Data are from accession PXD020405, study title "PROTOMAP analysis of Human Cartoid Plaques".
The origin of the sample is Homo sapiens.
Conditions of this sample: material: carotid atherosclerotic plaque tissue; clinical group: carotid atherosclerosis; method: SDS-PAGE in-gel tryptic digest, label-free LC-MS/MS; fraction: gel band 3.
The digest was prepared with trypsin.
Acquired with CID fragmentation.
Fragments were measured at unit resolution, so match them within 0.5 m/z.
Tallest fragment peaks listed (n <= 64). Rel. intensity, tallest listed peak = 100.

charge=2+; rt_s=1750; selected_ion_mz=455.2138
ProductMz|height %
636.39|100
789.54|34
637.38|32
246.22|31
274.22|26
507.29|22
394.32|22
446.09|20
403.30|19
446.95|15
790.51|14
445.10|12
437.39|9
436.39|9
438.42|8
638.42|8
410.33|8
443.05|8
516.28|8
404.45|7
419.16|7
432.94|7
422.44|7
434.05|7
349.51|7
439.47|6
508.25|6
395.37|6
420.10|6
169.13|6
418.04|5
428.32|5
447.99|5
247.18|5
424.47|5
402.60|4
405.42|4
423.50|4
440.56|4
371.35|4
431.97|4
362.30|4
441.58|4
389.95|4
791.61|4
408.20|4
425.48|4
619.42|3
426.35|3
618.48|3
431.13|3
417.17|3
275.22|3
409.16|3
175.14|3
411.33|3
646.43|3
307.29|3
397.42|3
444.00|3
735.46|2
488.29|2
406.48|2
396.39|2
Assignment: C[+71.0371]VEISC[+57.0215]K (prob. 0.90)
Modifications: propionamide on C1 and carbamidomethylation on C6
Calculated mass: 908.4096 Da
Explained intensity: 51%
Backbone bonds with an ion: 5 of 6
Protein match: Complement factor H (CFH, P08603)
Position in protein: 205-211
Taxon: Homo sapiens
Annotation: 636.39 is y5, 637.38 is y5 isotope, 246.22 is a2, 274.22 is b2, 507.29 is y4, 394.32 is y3, 446.09 is parent-H2O 2+, 403.30 is b3, 516.28 is b4, 404.45 is b3 isotope, 508.25 is y4 isotope, 395.37 is y3 isotope, 307.29 is y2, 735.46 is y6